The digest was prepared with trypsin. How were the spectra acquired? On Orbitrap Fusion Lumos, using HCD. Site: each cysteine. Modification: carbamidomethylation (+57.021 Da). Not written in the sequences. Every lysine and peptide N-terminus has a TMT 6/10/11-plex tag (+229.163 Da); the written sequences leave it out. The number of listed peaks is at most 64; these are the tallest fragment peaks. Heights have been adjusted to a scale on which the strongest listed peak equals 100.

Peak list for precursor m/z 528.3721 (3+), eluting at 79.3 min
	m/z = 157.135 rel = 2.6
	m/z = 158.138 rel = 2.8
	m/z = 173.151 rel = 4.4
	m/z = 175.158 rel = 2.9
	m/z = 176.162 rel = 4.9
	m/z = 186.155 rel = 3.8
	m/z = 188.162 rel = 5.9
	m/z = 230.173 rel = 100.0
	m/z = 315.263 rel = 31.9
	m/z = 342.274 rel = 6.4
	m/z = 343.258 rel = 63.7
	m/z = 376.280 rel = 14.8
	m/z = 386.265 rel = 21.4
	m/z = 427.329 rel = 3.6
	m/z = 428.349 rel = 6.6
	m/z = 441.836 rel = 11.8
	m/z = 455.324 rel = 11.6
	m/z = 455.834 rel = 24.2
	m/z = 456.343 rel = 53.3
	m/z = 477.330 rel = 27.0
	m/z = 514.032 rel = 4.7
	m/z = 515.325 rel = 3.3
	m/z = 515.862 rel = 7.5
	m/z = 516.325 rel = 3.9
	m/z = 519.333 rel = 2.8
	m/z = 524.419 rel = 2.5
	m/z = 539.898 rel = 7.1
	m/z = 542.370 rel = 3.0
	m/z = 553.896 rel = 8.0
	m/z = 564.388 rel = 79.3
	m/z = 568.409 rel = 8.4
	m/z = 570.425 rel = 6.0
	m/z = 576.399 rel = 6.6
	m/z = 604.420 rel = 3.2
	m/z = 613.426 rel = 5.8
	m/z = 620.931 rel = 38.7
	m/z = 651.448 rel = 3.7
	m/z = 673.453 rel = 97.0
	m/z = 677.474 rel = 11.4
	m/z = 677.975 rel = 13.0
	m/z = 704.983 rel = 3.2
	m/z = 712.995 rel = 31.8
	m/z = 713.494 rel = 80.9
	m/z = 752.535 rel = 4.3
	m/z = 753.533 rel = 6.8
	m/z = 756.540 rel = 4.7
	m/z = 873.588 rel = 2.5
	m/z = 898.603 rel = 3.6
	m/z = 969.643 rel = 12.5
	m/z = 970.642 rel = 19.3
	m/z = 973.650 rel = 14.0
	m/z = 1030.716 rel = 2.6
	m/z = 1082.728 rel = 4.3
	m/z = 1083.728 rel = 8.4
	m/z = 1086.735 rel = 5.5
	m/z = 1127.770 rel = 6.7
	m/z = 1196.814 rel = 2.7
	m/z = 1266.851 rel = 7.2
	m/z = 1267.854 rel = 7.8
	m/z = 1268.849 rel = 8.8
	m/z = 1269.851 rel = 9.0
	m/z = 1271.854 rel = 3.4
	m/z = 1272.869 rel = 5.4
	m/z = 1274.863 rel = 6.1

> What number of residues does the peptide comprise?
It contains 8 residues.

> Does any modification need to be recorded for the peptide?
No, there is none to report.

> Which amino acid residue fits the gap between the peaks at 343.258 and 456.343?
That is a gap of 113.085, so it matches leucine or isoleucine (L/I) (residue mass 113.084).

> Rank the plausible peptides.
ILPKPVTK (secure, 99%)

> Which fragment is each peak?
376.280	y1
477.330	y2
576.399	y3
673.453	y4
1030.716	y5
515.862	y5²⁺
1127.770	y6
564.388	y6²⁺
620.931	y7²⁺
343.258	b1
456.343	b2
455.834	b4²⁺
553.896	b6²⁺
604.420	b7²⁺
315.263	a1
428.349	a2
427.329	int PK-CO
455.324	int PK
568.409	int LPK
651.448	int PKPV
230.173	tag ion